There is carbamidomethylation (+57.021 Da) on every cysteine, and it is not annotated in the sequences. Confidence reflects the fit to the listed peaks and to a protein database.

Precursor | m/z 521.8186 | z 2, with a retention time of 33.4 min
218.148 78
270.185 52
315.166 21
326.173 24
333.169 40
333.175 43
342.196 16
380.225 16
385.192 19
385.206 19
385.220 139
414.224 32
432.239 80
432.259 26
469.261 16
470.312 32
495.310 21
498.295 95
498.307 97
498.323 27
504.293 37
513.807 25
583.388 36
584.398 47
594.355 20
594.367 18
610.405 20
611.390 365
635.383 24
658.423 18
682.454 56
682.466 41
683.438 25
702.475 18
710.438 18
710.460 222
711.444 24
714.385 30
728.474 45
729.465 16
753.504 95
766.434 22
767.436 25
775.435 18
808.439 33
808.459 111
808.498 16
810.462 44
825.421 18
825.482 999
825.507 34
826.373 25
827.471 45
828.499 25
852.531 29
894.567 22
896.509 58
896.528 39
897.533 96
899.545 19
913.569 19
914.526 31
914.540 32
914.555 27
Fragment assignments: 218.148 y2, 333.175 y3, 432.239 y4, 658.423 y6, 385.220 b3, 498.307 b4, 611.390 b5, 710.460 b6, 825.482 b7, 896.528 b8, 315.166 y3-H2O, 594.355 b5-NH3, 808.459 b7-NH3, 470.312 a4, 682.466 a6
Peptide call: RIDIIVDAK (0.99)
Modified residues: none
Precursor error: +4.2 ppm
Explained intensity: 59%
Bonds covered: 6 of 8
From protein: Chaperone protein HtpG (NEF87_004719, A0ABY6I159)
Residues: 64-72

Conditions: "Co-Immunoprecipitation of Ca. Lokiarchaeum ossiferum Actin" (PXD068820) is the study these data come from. This one is from Candidatus Lokiarchaeum ossiferum. Recorded for this sample: material: formaldehyde-crosslinked cell lysate; treatment: anti-Lokiactin antibody pull-down; extract: immunoprecipitation, on-bead digest. Protease for the digest: trypsin. Mass spectrometer: timsTOF HT.